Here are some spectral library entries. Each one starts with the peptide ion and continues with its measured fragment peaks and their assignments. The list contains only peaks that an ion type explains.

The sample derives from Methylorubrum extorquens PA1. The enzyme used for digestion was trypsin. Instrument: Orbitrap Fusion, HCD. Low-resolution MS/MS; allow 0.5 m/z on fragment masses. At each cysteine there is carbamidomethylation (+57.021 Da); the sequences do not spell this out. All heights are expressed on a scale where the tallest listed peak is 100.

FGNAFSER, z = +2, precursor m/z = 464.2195
158.1 -> I=19.6 [y1-NH3]
175.2 -> I=42.2 [y1]
177.1 -> I=33.1 [a2]
205.2 -> I=50.6 [b2]
304.2 -> I=16.6 [y2]
319.2 -> I=40.8 [b3]
390.1 -> I=14.1 [b4]
391.1 -> I=65.1 [y3 or y7++]
455.3 -> I=18.3 [p-H2O++]
538.3 -> I=100.0 [y4]
539.2 -> I=24.3 [y4 iso1]
609.3 -> I=64.6 [y5]
610.3 -> I=18.0 [y5 iso1]
723.4 -> I=51.6 [y6]
724.4 -> I=11.4 [y6 iso1]
763.3 -> I=41.4 [y7-NH3]
764.5 -> I=8.9 [y7-NH3 iso1]
780.4 -> I=76.3 [y7]
781.4 -> I=21.1 [y7 iso1]
Assignment confidence: very strong, 99%

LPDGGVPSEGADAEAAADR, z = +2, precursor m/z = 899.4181
175.2 -> I=4.2 [y1]
326.2 -> I=4.7 [b3]
432.2 -> I=2.0 [y4]
436.2 -> I=3.7 [y9-H2O++]
440.2 -> I=6.1 [b5]
503.3 -> I=3.4 [y5]
511.3 -> I=43.4 [a6]
521.3 -> I=4.6 [b6-H2O]
539.3 -> I=31.3 [b6]
540.3 -> I=4.6 [b6 iso1]
630.3 -> I=7.9 [y13++]
632.3 -> I=1.7 [y6]
703.5 -> I=7.4 [y7]
818.4 -> I=4.0 [y8]
843.0 -> I=12.7 [y18++]
852.6 -> I=2.3 [b9]
889.7 -> I=2.3 [y9]
890.7 -> I=4.1 [p-H2O++]
946.5 -> I=10.3 [y10]
947.4 -> I=1.8 [y10 iso1]
1075.5 -> I=2.5 [y11]
1162.6 -> I=5.7 [y12]
1163.8 -> I=1.4 [y12 iso1]
1259.6 -> I=100.0 [y13]
1260.6 -> I=28.7 [y13 iso1]
1415.7 -> I=2.0 [y15]
Assignment confidence: very strong, 99%